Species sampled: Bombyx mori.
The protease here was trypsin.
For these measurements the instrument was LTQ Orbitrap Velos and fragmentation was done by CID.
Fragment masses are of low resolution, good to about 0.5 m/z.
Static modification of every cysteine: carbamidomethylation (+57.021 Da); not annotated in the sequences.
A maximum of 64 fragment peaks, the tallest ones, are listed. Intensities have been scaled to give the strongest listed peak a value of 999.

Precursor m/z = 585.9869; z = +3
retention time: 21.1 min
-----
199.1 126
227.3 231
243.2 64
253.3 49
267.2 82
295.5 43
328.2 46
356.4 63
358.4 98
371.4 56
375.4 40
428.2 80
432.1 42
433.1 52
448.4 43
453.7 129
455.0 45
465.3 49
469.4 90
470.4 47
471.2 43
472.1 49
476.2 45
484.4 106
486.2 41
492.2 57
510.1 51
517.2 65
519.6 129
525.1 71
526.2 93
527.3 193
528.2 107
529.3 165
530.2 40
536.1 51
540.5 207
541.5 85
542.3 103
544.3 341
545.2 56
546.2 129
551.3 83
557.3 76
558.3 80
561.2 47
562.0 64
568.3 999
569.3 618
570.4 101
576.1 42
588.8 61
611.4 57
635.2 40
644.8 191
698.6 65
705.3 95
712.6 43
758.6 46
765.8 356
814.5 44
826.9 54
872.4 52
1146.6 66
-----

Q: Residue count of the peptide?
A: Length: 15 residues.

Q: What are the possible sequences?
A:
#1 LLELAATDDLFHLER (prob. 90%)

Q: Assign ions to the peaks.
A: 814.5 y6 | 465.3 y7²⁺ | 765.8 y13²⁺ | 227.3 b2 | 356.4 b3 | 469.4 b4 | 540.5 b5 | 611.4 b6 | 712.6 b7 | 519.6 b10-H2O²⁺ | 541.5 b5+i